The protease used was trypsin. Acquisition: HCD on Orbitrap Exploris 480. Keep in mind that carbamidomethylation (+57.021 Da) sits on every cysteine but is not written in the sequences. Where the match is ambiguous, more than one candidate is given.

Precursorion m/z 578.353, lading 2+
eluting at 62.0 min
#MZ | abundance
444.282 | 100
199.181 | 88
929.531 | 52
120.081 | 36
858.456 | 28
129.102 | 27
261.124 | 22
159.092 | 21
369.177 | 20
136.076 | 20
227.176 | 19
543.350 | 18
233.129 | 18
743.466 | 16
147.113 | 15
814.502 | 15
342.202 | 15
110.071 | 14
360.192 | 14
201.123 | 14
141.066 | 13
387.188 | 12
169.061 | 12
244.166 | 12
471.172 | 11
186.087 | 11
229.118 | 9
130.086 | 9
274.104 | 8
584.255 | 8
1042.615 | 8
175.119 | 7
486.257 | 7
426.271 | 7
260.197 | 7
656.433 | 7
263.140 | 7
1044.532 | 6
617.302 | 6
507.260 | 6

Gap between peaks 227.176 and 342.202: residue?
The separation is 115.026, consistent with aspartate (D) at residue mass 115.027.

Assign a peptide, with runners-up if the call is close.
IIDASIVPSLK
Posterior probability: 99%

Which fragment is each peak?
129.102: y1-18, 130.086: y1-17, 147.113: y1, 199.181: a2, 201.123: int. SI, 227.176: b2, 229.118: int. ID, 260.197: y2, 274.104: int. DAS, 342.202: b3, 387.188: int. IDAS, 426.271: y4-18, 444.282: y4, 543.350: y5, 656.433: y6, 743.466: y7, 814.502: y8, 929.531: y9, 1042.615: y10

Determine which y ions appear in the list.
y1, y2, y4, y5, y6, y7, y8, y9 and y10.

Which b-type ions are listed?
b2 and b3.

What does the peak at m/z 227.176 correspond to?
It is b2 at m/z 227.176: the first 2 residues (II), charge 1+.

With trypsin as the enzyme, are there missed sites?
No.